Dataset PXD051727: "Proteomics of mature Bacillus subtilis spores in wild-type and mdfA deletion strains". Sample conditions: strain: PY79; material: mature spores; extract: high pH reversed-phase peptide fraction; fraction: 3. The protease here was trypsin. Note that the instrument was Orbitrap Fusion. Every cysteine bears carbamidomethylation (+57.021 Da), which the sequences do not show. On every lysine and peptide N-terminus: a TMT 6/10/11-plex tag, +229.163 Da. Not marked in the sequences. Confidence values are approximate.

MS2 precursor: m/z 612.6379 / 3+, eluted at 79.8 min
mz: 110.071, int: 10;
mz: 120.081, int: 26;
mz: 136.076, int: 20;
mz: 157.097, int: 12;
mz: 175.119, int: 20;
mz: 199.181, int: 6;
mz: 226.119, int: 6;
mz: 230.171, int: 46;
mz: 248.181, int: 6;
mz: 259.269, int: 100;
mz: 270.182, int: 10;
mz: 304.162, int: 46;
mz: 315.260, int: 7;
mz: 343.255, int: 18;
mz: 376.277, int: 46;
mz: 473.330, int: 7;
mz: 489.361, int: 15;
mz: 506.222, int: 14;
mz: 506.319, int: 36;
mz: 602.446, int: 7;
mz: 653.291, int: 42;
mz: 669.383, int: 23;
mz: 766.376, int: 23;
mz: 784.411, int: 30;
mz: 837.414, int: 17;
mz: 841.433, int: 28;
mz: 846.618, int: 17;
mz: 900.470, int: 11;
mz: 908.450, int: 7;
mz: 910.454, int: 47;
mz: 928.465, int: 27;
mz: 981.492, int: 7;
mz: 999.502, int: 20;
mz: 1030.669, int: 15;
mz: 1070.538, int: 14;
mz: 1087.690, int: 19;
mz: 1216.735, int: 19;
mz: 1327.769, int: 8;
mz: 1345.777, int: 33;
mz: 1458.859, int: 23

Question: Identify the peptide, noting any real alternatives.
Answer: {"IYYDGSAALFSN(deam)ER": "high, 99%"}

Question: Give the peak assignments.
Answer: 910.454 b6-18, 230.171 intact tag, 304.162 y2, 653.291 y5, 506.319 b2, 784.411 b4, 841.433 b5, 928.465 b6, 120.081 imm F, 669.383 b3, 766.376 y6, 999.502 b7, 136.076 imm Y, 175.119 y1, 343.255 b1, 837.414 y7, 506.222 y4, 1070.538 b8, 900.470 a6, 908.450 y8, 981.492 b7-18, 315.260 a1

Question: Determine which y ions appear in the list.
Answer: y1, y2, y4, y5, y6, y7 and y8.

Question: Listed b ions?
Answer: b1, b2, b3, b4, b5, b6, b7 and b8.

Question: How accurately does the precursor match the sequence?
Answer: Calc. m/z 612.6386, error -1.2 ppm.